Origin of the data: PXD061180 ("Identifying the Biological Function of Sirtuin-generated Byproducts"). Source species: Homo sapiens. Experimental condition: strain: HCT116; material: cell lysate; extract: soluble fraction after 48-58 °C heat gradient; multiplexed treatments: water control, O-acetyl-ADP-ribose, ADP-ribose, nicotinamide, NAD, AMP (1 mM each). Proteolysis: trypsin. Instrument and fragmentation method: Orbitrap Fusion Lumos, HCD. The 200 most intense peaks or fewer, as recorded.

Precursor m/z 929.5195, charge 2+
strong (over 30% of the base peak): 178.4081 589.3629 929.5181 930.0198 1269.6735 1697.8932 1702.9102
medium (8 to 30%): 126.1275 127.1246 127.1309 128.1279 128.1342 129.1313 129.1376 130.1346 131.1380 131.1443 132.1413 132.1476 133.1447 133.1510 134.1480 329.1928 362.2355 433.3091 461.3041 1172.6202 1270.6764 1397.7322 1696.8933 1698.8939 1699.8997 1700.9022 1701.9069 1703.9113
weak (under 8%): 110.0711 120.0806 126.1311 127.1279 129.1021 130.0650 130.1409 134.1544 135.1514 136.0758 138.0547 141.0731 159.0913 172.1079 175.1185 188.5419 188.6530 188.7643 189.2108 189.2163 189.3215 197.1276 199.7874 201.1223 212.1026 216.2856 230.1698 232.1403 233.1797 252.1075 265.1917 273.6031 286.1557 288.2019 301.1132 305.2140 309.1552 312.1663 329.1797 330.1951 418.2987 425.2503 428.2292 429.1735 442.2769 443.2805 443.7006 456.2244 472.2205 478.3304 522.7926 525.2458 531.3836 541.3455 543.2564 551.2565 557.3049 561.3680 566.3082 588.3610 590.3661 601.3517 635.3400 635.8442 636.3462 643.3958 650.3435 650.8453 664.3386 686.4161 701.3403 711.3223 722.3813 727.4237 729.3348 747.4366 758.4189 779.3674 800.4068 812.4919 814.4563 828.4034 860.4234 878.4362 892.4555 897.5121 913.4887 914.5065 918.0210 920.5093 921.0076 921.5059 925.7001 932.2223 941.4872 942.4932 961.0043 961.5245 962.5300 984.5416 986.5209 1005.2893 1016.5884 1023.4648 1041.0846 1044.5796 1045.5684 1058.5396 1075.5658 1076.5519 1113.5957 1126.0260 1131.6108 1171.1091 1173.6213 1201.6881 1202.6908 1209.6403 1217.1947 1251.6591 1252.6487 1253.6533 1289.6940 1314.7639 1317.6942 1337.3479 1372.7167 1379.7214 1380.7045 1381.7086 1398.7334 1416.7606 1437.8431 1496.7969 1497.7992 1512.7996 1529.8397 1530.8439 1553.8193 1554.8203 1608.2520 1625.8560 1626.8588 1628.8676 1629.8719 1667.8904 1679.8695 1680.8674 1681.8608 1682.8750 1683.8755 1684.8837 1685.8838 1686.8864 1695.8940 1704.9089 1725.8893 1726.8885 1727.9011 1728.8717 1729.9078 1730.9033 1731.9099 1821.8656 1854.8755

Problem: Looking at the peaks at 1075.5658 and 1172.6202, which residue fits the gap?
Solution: Observed difference: 97.0544. Matching residue: proline (P). Residue mass: 97.0528.

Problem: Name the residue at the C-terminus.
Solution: Arginine (R)

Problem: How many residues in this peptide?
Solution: Length: 14 residues.

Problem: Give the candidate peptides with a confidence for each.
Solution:
- (tmtpro)-GVQPPNFSWVLPGR [99%]

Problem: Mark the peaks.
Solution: 175.1185 y1, 232.1403 y2, 329.1928 y3, 442.2769 y4, 541.3455 y5, 727.4237 y6, 814.4563 y7, 961.5245 y8, 1075.5658 y9, 1172.6202 y10, 1269.6735 y11, 635.3400 y11²⁺, 1397.7322 y12, 1496.7969 y13, 362.2355 b1, 461.3041 b2, 589.3629 b3, 686.4161 b4, 897.5121 b6, 1044.5796 b7, 1131.6108 b8, 1317.6942 b9, 1416.7606 b10, 1529.8397 b11, 312.1663 y3-NH3, 425.2503 y4-NH3, 1058.5396 y9-NH3, 1251.6591 y11-H2O, 1252.6487 y11-NH3, 1379.7214 y12-H2O, 1380.7045 y12-NH3, 1113.5957 b8-H2O, 433.3091 a2, 561.3680 a3, 1016.5884 a7, 1289.6940 a9, 920.5093 precursor-H2O²⁺, 921.0076 precursor-NH3²⁺, 929.5181 precursor²⁺, 212.1026 int. PN, 286.1557 int. WV, 309.1552 int. PPN, 456.2244 int. PPNF, 543.2564 int. PPNFS, 729.3348 int. PPNFSW, 120.0806 immonium F, 159.0913 immonium W, 305.2140 intact tag, 126.1275 reporter ion, 126.1311 reporter ion, 127.1246 reporter ion, 127.1279 reporter ion, 127.1309 reporter ion, 128.1279 reporter ion, 128.1342 reporter ion, 129.1313 reporter ion, 129.1376 reporter ion, 130.1346 reporter ion, 130.1409 reporter ion, 131.1380 reporter ion, 131.1443 reporter ion, 132.1413 reporter ion, 132.1476 reporter ion, 133.1447 reporter ion, 133.1510 reporter ion, 134.1480 reporter ion, 134.1544 reporter ion, 135.1514 reporter ion, 330.1951 y3 M+1, 443.2805 y4 M+1, 590.3661 b3 M+1, 635.8442 y11²⁺ M+1, 636.3462 y11²⁺ M+2, 921.5059 precursor-NH3²⁺ M+1, 930.0198 precursor²⁺ M+1, 962.5300 y8 M+1, 1173.6213 y10 M+1, 1253.6533 y11-NH3 M+1, 1270.6764 y11 M+1, 1381.7086 y12-NH3 M+1, 1398.7334 y12 M+1, 1497.7992 y13 M+1, 1530.8439 b11 M+1